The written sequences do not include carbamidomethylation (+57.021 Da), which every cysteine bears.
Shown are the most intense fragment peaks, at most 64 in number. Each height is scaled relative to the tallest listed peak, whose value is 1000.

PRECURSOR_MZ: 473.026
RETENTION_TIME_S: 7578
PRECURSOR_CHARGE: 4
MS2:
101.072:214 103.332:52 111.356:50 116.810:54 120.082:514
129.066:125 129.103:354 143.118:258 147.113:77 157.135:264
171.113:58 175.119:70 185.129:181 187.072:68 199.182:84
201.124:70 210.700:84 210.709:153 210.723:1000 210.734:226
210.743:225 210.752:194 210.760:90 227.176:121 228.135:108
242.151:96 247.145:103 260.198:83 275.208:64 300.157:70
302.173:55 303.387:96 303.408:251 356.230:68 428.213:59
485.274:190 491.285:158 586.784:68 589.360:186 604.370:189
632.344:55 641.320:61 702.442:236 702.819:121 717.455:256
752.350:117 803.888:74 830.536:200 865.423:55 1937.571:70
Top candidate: GAKVEFQDALLLLSEKK
Probability correct: 99%
Calculated monoisotopic mass: 1888.0670 Da
Matched intensity: 34%
Bond coverage: 10 of 16
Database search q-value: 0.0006
Species: Drosophila melanogaster
Measured neutral mass: 1888.075 Da
Fragment ions: 120.08: immonium F | 129.10: y1-H2O | 717.46: y6 | 101.07: a2 | 830.54: y7 | 485.27: b5 | 604.37: y5 | 491.29: y4 | 129.07: b2 | 147.11: y1 | 300.16: int DAL | 356.23: b4 | 275.21: y2 | 428.21: int QDAL | 632.34: b6

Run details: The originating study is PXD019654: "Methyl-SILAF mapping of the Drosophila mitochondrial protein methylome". The origin of the sample is Drosophila melanogaster. Enzyme used for proteolysis: trypsin. Fragmentation was done with HCD.